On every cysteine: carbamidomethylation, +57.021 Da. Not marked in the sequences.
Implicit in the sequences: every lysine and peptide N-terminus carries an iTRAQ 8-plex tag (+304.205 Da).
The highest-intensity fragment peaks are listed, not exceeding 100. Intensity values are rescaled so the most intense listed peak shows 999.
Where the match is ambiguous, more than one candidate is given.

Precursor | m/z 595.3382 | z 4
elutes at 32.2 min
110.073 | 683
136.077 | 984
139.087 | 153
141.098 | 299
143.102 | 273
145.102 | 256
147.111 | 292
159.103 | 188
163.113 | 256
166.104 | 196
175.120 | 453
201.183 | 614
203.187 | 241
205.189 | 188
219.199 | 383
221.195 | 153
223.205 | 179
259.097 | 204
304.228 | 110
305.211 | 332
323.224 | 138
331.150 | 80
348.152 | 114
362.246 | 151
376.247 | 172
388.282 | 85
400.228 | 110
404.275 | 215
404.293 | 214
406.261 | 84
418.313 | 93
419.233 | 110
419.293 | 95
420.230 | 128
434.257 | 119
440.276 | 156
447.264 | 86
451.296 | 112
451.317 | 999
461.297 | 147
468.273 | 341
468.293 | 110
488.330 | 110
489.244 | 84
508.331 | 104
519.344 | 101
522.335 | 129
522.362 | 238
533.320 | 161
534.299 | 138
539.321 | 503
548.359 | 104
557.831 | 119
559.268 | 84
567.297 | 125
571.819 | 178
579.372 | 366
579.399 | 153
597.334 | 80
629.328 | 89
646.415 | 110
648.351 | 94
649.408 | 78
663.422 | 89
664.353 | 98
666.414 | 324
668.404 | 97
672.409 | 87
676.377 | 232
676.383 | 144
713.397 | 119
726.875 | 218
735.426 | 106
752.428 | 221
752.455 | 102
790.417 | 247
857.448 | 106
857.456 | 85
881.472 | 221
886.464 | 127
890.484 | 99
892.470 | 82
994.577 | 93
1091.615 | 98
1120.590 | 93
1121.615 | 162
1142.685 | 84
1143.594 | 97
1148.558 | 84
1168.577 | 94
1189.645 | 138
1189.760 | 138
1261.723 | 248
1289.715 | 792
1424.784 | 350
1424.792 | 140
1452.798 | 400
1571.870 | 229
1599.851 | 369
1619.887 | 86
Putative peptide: VELDRPGAFYFISGAK
Match confidence: firm, 99%
PTMs: only the fixed ones
Elemental formula: C97[13C]14H172N26[15N]2O29
Calculated mass: 2377.3255 Da
Precursor error: -0.8 ppm
Intensity explained: 30%
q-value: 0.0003
Order not fixed by the main ion series: D4-A8
Marked peaks: 451.317 [y1], 522.362 [y2], 579.372 [y3], 666.414 [y4], 404.275 [b1], 533.320 [b2], 646.415 [b3], 571.819 [b8++], 1289.715 [b9], 1452.798 [b10], 1599.851 [b11], 1261.723 [a9], 1424.784 [a10], 136.077 [Imm-Y], 305.211 [tag ion]

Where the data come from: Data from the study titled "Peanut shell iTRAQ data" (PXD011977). organism=Arachis hypogaea. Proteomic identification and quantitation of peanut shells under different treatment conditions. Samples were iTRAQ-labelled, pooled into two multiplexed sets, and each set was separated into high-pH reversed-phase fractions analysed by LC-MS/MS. Conditions of this sample: run type: fraction series; material: shell; extract: high-pH reversed-phase peptide fraction; itraq channels: mixed treatment conditions. Digestion enzyme: trypsin. MS/MS acquired on TripleTOF 5600.